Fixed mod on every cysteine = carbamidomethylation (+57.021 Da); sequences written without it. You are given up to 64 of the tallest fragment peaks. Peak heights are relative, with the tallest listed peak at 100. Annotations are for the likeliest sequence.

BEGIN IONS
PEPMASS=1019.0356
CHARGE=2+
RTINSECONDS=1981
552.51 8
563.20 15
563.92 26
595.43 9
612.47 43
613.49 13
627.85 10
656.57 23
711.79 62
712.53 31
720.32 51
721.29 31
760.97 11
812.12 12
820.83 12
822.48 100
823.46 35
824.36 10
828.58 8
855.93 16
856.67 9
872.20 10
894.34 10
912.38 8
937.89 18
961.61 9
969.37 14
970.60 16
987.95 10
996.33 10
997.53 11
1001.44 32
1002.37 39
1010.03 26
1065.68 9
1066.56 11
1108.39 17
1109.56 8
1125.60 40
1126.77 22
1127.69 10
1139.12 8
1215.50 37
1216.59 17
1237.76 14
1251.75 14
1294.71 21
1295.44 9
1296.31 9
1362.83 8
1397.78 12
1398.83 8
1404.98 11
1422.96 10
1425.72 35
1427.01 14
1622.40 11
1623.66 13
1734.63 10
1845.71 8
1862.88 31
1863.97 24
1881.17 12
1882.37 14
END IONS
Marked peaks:
m/z 612.47: y(5)
m/z 822.48: y(7) +PL
m/z 1125.60: y(9) +FR
m/z 627.85: y(10)^2+ +E
m/z 656.57: y(11)^2+ +G
m/z 720.32: y(12)^2+ +Q
m/z 855.93: y(15)^2+ +AAE
m/z 912.38: b(8)
m/z 1215.50: b(10) +FR
m/z 1425.72: b(12) +PL
m/z 1862.88: b(16)
m/z 961.61: y(8)-NH3
m/z 1237.76: y(10)-NH3
m/z 1294.71: y(11)-NH3
m/z 894.34: b(8)-H2O
m/z 1295.44: b(11)-NH3
m/z 1845.71: b(16)-NH3
m/z 1010.03: precursor-H2O^2+
m/z 613.49: y(5) isotope
m/z 823.46: y(7) isotope
m/z 1126.77: y(9) isotope
m/z 1216.59: b(10) isotope
m/z 1296.31: b(11)-NH3 isotope
m/z 1863.97: b(16) isotope
Interpretation: YYAAEQGEFRPLPVLQR [0.99]
Calculated mass: 2036.0480 Da; Precursor error: +4.3 ppm; Intensity explained: 50%; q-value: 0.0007; Measured neutral mass: 2036.057 Da; Residues the ladder does not order: A3-E5, F9-R10, P11-L12, P13-Q16

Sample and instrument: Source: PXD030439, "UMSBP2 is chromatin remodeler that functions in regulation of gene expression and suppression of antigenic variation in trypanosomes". Sample species: Trypanosoma brucei. The sample: material: cell lysate; treatment: affinity pull-down with TbUMSBP2 bait; extract: high-salt eluate, SDS-PAGE gel band, tryptic digest. The sample was digested using trypsin. Spectra were acquired by CID fragmentation; the instrument was LTQ Orbitrap. Fragment tolerance: 0.5 m/z.